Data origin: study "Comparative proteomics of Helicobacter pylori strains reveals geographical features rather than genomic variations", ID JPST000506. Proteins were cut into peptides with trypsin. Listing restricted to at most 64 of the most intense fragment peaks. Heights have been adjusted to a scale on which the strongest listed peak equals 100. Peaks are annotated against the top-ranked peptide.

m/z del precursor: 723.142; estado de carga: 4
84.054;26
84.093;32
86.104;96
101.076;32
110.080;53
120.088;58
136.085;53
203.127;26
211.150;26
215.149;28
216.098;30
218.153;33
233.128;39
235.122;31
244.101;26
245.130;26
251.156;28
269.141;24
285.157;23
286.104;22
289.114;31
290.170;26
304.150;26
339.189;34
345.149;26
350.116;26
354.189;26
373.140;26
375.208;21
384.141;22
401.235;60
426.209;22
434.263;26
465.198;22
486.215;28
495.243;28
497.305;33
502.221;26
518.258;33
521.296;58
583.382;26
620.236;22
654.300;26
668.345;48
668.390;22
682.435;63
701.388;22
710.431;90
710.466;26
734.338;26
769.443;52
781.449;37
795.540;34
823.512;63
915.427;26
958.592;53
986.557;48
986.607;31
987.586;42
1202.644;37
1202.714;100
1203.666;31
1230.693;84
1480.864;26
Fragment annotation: 434.263 y(4) | 521.296 y(5) +S | 668.345 y(6) +F | 781.449 y(7) +L | 245.130 b(2) +ML | 401.235 b(3) +R | 710.431 b(6) +PLV | 823.512 b(7) +I | 986.607 b(8) +Y | 1230.693 b(10) +PF | 1480.864 b(12) +HL | 769.443 b(13)²⁺ +G | 795.540 a(7) | 958.592 a(8) | 1202.714 a(10) | 285.157 internal GNL | 375.208 internal NLF
Best match: MLRPLVIYPFHLGVTEAGNLFSSSIK, 0.90
PTMs: none; Formula: C135H213N33O35S; Explained intensity: 35%; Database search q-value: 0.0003; Protein: 4-hydroxy-3-methylbut-2-en-1-yl diphosphate synthase (flavodoxin) (ispG, O25342); Location: 188-213; Stretches of unproven order: M1-L2, P4-V6, P9-F10, H11-L12, V14-N19, S23-K26